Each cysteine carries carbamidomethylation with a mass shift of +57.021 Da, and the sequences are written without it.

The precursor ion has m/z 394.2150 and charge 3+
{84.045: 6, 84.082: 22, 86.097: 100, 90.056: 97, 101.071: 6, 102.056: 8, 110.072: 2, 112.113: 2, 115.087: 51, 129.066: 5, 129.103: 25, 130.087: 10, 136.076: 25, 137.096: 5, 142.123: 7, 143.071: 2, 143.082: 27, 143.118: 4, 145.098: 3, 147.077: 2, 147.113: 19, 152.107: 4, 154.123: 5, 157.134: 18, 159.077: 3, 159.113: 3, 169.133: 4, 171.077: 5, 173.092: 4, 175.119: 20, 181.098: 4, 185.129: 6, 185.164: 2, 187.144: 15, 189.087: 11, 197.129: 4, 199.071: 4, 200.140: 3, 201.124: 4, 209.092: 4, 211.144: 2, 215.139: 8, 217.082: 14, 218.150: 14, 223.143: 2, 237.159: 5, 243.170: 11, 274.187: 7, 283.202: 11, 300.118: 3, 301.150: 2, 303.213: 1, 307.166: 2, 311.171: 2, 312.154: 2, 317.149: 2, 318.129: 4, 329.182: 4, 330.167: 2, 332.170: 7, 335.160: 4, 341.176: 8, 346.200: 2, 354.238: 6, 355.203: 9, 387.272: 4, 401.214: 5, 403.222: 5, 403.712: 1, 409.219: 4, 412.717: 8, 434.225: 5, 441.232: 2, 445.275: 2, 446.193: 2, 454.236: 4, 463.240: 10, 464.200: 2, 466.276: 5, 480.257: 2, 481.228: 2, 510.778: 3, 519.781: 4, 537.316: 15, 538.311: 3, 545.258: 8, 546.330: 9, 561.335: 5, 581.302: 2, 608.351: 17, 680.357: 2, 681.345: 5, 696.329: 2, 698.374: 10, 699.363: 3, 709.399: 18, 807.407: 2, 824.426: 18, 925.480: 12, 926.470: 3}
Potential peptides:
1. AALTDTAAYRK (firm, 99%)
Mods: none | Chemical formula: C51H85N15O17 | Precursor error: -1.4 ppm | Share of listed intensity explained: 57% | Protein match: Outer membrane protein beta-barrel domain-containing protein (MXAN_5809, Q1D077) | Position in protein: 228-238 | Protein's organism: Myxococcus xanthus | Stretches of unproven order: none
Assignments: 84.082 -> immonium K-NH3 | 86.097 -> immonium L/I | 115.087 -> a2 | 129.103 -> y1-H2O | 130.087 -> y1-NH3 | 136.076 -> immonium Y | 143.082 -> b2 | 145.098 -> TA-CO internal | 147.113 -> y1 | 157.134 -> AL-CO internal | 173.092 -> TA internal | 185.129 -> AL internal | 187.144 -> LT-CO internal | 189.087 -> TD-CO internal | 197.129 -> LT-H2O internal | 199.071 -> TD-H2O internal | 215.139 -> LT internal | 217.082 -> TD internal | 300.118 -> TDT-H2O internal | 303.213 -> y2 | 312.154 -> LTD-H2O internal | 318.129 -> TDT internal | 330.167 -> LTD internal | 346.200 -> y6-H2O++ | 355.203 -> y6++ | 403.712 -> y7-H2O++ | 412.717 -> y7++ | 463.240 -> y8++ | 466.276 -> y3 | 510.778 -> y9-H2O++ | 519.781 -> y9++ | 537.316 -> y4 | 608.351 -> y5 | 709.399 -> y6 | 824.426 -> y7 | 925.480 -> y8

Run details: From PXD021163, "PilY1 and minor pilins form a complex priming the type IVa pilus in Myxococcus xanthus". Sample: Myxococcus xanthus DK 1622. The protease here was trypsin. Tandem mass spectra were obtained on Q Exactive.